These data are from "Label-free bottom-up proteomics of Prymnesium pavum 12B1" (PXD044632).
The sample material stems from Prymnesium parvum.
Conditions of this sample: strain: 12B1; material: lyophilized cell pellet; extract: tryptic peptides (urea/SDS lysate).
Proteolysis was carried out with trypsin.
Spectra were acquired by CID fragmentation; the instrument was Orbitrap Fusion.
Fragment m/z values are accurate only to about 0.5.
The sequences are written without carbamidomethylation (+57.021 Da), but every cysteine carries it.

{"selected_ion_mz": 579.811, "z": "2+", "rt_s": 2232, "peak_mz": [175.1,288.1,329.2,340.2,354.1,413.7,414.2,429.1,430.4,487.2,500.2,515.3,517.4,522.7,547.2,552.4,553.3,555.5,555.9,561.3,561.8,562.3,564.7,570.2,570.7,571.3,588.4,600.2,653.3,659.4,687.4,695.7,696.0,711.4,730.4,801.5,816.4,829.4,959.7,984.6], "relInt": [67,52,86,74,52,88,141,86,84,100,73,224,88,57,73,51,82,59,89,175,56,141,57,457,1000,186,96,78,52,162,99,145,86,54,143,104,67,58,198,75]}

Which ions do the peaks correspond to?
{"175.1": "y1", "288.1": "y2", "340.2": "b4-H2O", "430.4": "y4", "500.2": "b6", "553.3": "b7-H2O", "570.7": "p-H2O++", "588.4": "y6", "659.4": "y7", "711.4": "b9-H2O", "730.4": "y8", "801.5": "y9", "959.7": "y11", "984.6": "b12"}

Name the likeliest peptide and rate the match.
AQSAAAASAAALR (confidence 0.99)

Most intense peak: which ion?
mz=570.7; ion=p-H2O++; description=the whole peptide after loss of water

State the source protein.
Centrosomal protein of 162 kDa (AB1Y20_012794, A0AB34ILB8), residues 406 to 418.